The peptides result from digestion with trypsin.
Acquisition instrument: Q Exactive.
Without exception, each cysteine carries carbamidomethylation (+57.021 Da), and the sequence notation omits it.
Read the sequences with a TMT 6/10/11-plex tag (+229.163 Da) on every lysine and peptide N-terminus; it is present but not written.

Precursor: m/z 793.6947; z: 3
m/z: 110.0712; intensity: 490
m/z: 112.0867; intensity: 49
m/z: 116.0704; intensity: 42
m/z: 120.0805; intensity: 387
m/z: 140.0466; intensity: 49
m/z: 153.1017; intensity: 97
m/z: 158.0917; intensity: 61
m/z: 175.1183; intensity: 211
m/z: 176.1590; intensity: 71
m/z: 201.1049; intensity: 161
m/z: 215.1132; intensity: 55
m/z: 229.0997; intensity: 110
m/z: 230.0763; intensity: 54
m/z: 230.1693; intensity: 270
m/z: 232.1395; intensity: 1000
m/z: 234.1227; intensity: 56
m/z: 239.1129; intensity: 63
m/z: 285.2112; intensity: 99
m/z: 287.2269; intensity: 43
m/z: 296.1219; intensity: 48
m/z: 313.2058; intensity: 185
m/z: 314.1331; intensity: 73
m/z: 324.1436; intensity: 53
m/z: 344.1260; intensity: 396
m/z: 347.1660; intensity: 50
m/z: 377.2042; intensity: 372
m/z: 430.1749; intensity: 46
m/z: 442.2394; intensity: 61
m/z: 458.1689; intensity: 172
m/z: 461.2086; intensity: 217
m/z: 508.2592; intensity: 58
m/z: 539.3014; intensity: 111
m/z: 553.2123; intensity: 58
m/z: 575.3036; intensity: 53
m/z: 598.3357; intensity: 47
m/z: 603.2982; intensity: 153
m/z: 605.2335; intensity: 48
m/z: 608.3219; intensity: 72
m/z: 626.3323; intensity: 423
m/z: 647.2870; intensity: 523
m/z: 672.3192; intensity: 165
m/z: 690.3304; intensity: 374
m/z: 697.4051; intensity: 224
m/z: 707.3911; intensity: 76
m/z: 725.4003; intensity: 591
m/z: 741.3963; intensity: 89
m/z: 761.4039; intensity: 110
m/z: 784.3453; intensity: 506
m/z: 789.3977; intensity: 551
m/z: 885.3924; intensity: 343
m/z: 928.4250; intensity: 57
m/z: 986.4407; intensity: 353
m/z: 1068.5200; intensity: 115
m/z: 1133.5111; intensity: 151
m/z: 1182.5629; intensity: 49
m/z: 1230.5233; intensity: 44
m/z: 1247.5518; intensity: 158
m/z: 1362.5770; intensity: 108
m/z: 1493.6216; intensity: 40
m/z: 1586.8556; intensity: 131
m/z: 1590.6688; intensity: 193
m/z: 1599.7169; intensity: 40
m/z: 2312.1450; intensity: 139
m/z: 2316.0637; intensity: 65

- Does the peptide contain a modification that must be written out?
  Yes, list oxidation on M1.

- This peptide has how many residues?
  Residue count: 18.

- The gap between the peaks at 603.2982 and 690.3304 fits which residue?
  That is a gap of 87.0322, so it matches serine (S) (residue mass 87.0320).

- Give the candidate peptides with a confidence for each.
  M(ox)PESVPMDNFTTHWNDGR (99%)

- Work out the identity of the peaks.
  110.0712 imm. H, 112.0867 imm. R-NH3, 120.0805 imm. F, 158.0917 y1-NH3, 175.1183 y1, 201.1049 internal PM-CO, 215.1132 y2-NH3, 229.0997 internal PM, 230.0763 internal DN, 230.1693 whole tag, 232.1395 y2, 239.1129 internal TH, 296.1219 internal PES-H2O, 314.1331 internal PES, 324.1436 y5++, 344.1260 internal PMD, 347.1660 y3, 377.2042 b1, 458.1689 internal PMDN, 461.2086 y4, 539.3014 b3-CH4SO, 553.2123 internal HWND, 575.3036 a3, 603.2982 b3, 605.2335 internal PMDNF, 626.3323 b4-CH4SO, 647.2870 y5, 672.3192 b4-H2O, 690.3304 b4, 725.4003 b5-CH4SO, 761.4039 a5, 784.3453 y6, 789.3977 b5, 885.3924 y7, 986.4407 y8, 1068.5200 b8-CH4SO, 1133.5111 y9, 1182.5629 b9-CH4SO, 1230.5233 y10-NH3, 1247.5518 y10, 1362.5770 y11, 1493.6216 y12, 1590.6688 y13